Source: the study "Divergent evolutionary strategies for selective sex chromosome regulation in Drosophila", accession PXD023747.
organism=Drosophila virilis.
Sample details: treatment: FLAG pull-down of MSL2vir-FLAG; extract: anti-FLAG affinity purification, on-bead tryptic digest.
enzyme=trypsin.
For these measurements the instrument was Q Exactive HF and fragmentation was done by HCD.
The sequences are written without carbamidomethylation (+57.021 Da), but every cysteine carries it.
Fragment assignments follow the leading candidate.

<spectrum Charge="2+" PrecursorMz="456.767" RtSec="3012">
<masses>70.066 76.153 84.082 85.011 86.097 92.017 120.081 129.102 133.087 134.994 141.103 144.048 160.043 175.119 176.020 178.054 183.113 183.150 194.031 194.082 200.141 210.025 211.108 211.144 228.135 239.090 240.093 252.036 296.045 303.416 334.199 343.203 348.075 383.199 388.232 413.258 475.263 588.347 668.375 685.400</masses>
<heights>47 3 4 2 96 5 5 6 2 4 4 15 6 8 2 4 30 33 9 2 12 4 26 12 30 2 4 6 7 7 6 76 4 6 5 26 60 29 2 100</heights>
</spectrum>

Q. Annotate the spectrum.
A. immonium P at 70.066; immonium L/I at 86.097; y1 at 175.119; int. PL-CO at 183.150; a2 at 200.141; b2-NH3 at 211.108; int. PL at 211.144; b2 at 228.135; y6-H2O²⁺ at 334.199; y6²⁺ at 343.203; y3 at 388.232; y4 at 475.263; y5 at 588.347; y6-NH3 at 668.375; y6 at 685.400

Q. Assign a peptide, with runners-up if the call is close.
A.
- LNPLSNVR: firm, 99%

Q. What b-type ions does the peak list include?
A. b2.

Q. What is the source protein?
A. Large ribosomal subunit protein uL4 C-terminal domain-containing protein (Dvir\GJ10395, B4M6G6), residues 319 to 326.